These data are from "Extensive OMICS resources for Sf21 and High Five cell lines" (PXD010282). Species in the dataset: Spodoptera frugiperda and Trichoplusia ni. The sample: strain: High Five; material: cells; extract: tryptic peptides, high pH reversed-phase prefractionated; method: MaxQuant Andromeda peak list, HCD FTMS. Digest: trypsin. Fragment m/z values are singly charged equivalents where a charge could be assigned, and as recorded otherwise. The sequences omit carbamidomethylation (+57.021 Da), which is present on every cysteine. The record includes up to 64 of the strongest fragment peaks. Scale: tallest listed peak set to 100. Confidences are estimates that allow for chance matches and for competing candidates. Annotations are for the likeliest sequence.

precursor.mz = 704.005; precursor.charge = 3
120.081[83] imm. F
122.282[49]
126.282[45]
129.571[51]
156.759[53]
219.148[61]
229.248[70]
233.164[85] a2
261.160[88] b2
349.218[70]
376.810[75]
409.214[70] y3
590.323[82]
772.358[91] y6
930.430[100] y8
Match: IFYTLNGEELGTAYEFDK
How sure: about even